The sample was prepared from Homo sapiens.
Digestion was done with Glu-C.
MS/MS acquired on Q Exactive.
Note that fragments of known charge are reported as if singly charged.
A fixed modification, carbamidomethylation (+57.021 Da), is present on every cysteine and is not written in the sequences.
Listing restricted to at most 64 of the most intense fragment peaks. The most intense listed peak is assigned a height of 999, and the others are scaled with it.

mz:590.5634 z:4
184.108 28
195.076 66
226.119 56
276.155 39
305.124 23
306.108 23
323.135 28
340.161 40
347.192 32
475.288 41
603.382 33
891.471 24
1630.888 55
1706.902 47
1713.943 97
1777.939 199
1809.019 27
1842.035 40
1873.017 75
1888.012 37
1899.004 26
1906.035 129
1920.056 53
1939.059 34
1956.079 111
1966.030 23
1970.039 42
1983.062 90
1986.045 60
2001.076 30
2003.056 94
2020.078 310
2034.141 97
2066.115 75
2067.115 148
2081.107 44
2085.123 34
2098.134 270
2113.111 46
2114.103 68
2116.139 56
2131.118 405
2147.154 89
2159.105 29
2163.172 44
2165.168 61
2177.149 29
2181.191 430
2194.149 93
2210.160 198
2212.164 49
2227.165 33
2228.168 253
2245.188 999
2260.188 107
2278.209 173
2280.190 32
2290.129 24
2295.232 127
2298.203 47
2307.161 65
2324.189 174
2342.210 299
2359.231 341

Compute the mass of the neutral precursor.
The neutral mass is 2358.224 Da, from (m/z − 1.00728) × 4.

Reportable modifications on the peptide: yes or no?
Yes, list oxidation on M13.

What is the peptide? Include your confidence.
NPQNKAARLQISM(+15.99)CQKKAKE
Assignment confidence: high

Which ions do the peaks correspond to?
2245.188 = y19; 2181.191 = y19-CH4SO; 2131.118 = y18-NH3; 2359.231 = p; 2020.078 = y17; 2228.168 = y19-NH3; 1777.939 = y15; 1906.035 = y16; 1956.079 = y17-CH4SO; 1713.943 = y15-CH4SO; 2003.056 = y17-NH3; 2194.149 = b19-H2O; 195.076 = b2-NH3; 226.119 = internal-PQ; 2212.164 = b19; 1706.902 = y14; 475.288 = y4; 340.161 = b3; 1842.035 = y16-CH4SO; 276.155 = y2; 1888.012 = y16-H2O; 603.382 = y5; 2227.165 = y19-H2O; 347.192 = y3; 323.135 = b3-NH3; 184.108 = a2; 891.471 = y7